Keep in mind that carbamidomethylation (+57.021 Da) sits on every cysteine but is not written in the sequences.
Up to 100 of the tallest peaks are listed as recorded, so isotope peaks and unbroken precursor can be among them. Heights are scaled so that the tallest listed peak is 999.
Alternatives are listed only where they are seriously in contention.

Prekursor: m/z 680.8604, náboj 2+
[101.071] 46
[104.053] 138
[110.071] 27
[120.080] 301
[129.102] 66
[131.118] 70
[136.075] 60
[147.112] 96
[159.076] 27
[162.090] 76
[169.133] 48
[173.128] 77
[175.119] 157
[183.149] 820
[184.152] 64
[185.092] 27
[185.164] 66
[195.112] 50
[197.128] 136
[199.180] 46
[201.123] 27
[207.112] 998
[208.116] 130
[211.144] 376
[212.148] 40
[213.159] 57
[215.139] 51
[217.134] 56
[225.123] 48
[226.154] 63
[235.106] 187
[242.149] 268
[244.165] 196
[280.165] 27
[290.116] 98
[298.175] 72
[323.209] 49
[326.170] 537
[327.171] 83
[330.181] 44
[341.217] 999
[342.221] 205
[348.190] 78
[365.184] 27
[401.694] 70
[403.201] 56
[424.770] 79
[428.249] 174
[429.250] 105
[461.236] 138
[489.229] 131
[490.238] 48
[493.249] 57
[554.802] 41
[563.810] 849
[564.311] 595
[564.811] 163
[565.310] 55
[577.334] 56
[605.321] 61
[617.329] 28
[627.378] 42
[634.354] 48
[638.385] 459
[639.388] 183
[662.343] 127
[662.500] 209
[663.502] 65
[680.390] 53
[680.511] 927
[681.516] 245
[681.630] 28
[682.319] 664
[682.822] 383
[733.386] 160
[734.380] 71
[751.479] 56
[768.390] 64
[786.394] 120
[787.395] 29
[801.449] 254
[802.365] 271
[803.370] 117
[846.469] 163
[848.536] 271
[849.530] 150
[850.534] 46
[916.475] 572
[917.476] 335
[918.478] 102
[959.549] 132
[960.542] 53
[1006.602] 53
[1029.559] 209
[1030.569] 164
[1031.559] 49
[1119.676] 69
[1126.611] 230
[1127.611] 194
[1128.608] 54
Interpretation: SFPLDYPLSPPK
Probability: 99%
Molecular formula: C66H97N13O18 | Theoretical neutral mass: 1359.7075 Da | Error: -0.9 ppm | Share of listed intensity explained: 61% | Bond coverage: 9 of 11 | Neutral mass: 1359.706 Da
Annotated peaks:
m/z 120.080: immonium F
m/z 129.102: y1-H2O
m/z 136.075: immonium Y
m/z 147.112: y1
m/z 173.128: int. LS-CO
m/z 183.149: int. PL-CO
m/z 184.152: int. PL-CO 13C
m/z 185.092: int. SP
m/z 195.112: int. PP
m/z 201.123: int. LS
m/z 207.112: a2
m/z 208.116: a2 13C
m/z 211.144: int. PL
m/z 212.148: int. PL 13C
m/z 226.154: y2-H2O
m/z 235.106: b2
m/z 244.165: y2
m/z 280.165: int. PLS-H2O
m/z 298.175: int. PLS
m/z 323.209: y3-H2O
m/z 326.170: int. PLD
m/z 327.171: int. PLD 13C
m/z 341.217: y3
m/z 342.221: y3 13C
m/z 428.249: y4
m/z 429.250: y4 13C
m/z 461.236: int. YPLS
m/z 489.229: int. PLDY
m/z 554.802: y10-H2O 2+
m/z 563.810: y10 2+
m/z 564.311: y10 2+ 13C
m/z 564.811: y10 2+ 13C2
m/z 565.310: y10 2+ 13C3
m/z 638.385: y6
m/z 639.388: y6 13C
m/z 801.449: y7
m/z 916.475: y8
m/z 917.476: y8 13C
m/z 918.478: y8 13C2
m/z 1029.559: y9
m/z 1030.569: y9 13C
m/z 1126.611: y10
m/z 1127.611: y10 13C
m/z 1128.608: y10 13C2

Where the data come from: The material is from Homo sapiens. The sample: strain: K562; treatment: none (nuclear proteome); extract: nuclear extract, FASP digest; method: label-free, SAX fractionation; fraction: SAX pH 11. Fragmentation technique: HCD.